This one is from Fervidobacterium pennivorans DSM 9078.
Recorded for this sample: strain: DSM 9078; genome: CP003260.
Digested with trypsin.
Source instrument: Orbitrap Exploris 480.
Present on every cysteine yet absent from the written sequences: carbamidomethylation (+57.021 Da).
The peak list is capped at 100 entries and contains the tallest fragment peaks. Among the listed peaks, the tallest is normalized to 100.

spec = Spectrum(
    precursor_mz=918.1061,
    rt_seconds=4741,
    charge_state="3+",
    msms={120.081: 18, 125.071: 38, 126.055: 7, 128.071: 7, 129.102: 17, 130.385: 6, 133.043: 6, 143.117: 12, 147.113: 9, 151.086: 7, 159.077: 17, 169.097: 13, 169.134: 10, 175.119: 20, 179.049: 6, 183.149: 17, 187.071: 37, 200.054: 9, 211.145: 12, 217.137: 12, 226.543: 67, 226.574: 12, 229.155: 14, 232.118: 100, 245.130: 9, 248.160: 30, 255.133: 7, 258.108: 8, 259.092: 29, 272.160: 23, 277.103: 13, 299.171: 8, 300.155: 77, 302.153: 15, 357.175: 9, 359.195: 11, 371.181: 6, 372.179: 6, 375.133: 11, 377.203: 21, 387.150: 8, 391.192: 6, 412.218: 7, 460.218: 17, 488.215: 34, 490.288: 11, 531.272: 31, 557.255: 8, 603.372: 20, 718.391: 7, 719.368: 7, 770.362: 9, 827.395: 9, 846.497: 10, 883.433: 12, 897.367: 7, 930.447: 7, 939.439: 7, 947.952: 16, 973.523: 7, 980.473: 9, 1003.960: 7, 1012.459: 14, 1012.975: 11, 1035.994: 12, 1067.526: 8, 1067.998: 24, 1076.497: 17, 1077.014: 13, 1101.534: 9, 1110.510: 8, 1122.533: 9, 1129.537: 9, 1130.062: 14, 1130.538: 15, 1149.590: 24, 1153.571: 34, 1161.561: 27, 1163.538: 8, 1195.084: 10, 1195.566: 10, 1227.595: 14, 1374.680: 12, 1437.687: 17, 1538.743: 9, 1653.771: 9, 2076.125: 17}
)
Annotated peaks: y1-H2O at 129.102 | y1 at 147.113 | a2 at 159.077 | b2 at 187.071 | y2 at 248.160 | a3 at 272.160 | internal GIQ at 299.171 | b3 at 300.155 | internal IMG at 302.153 | internal ELN at 357.175 | y3-H2O at 359.195 | internal EEL at 372.179 | y3 at 377.203 | internal QEE at 387.150 | a5 at 460.218 | b5 at 488.215 | y4 at 490.288 | y5 at 603.372 | y6 at 718.391 | y7 at 846.497 | y15^2 at 883.433 | y16-NH3^2 at 939.439 | y16^2 at 947.952 | y17-CH4SO^2 at 980.473 | y17-NH3^2 at 1003.960 | y17^2 at 1012.459 | y18-NH3^2 at 1067.998 | y18^2 at 1076.497 | y20^2 at 1161.561 | y12 at 1437.687 | y13 at 1538.743
Best match: DAIMGIQEELNTSNNEM[+15.9949]KDLLETK
Certainty: near certain, 99%
Next best: none found
Modified residues: oxidation on M17
Molecular formula: C113H190N30O45S2
Matched intensity: 40%
Cleavages seen: 17 of 23
From protein: S-layer protein (Ferpe_1923, H9UEM9)
Protein's organism: Fervidobacterium pennivorans
Precursor neutral mass: 2751.296 Da
Residues the ladder does not order: D1-A2, L10-N11, S13-M17